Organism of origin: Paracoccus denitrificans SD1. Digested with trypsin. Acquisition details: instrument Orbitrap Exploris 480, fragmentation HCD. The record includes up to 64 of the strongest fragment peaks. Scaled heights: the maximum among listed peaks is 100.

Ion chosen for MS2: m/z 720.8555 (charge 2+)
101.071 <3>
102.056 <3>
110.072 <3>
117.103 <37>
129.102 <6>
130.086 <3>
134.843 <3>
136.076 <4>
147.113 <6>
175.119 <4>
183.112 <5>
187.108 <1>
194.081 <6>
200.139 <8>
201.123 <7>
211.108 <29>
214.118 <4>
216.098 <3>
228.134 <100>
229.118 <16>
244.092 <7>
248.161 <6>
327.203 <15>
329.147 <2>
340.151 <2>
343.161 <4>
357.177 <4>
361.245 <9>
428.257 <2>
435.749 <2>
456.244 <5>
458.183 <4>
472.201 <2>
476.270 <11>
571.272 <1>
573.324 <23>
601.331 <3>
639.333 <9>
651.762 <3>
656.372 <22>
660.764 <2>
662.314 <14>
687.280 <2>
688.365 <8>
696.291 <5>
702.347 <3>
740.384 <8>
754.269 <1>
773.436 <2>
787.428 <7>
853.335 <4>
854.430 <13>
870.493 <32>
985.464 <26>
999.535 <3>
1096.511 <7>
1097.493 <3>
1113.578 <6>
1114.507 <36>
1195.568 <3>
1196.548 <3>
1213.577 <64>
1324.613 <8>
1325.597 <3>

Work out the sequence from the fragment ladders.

The precursor has m/z 720.8555 and charge 2+, which gives a neutral mass of 1439.696 Da.

The y series is read from the C-terminus and starts from water plus a proton (19.018):
y1 147.113: +128.095 = K
y2 248.161: +101.048 = T
y3 361.245: +113.084 = L/I
y4 476.270: +115.025 = D
y5 639.333: +163.063 = Y
y6 740.384: +101.051 = T
y7 854.430: +114.046 = N
y8 985.464: +131.034 = M
y9 1114.507: +129.043 = E
y10 1213.577: +99.070 = V
Whole peptide (MH+) minus the last y ion: 227.13 = a gap consistent with A + R, or L/I + N, or Q + V

b ions in order from the N-terminus, measured from a proton (1.007):
b2 228.134: +227.127 = a gap consistent with A + R, or L/I + N, or Q + V
b3 327.203: +99.069 = V
b4 456.244: +129.041 = E

Sequence with mass gaps: [227.127 Da]VEMNTYDLTK. L is written for L/I.

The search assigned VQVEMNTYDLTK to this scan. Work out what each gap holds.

VQ accounts for the 227.127 gap (calc. 227.127).
Whole peptide: calculated 1439.697 Da, measured 1439.696.

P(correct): 0.99
Ion assignments:
  228.134 b2+
  1213.577 y10+
  1114.507 y9+
  211.108 b2-NH3+
  985.464 y8+
  327.203 b3+
  662.314 y11-H2O++
  854.430 y7+
  476.270 y4+
  639.333 y5+
  361.245 y3+
  740.384 y6+
  200.139 a2+
  1324.613 y11-NH3+
  147.113 y1+
  248.161 y2+
  129.102 y1-H2O+
  456.244 b4+
  136.076 immonium Y
  357.177 internal-QVE
  102.056 immonium E
  1097.493 y9-NH3+
  216.098 internal-NT
  1196.548 y10-NH3+
  130.086 y1-NH3+
  1195.568 y10-H2O+
  101.071 immonium Q
Likely interfering peptide: IDVNEPTVPDTIK (2+, m/z 720.88): b2+ 229.118, b5+ 571.272, y5+ 573.324, y7+ 773.436, y8+ 870.493, y9+ 999.535, y10+ 1113.578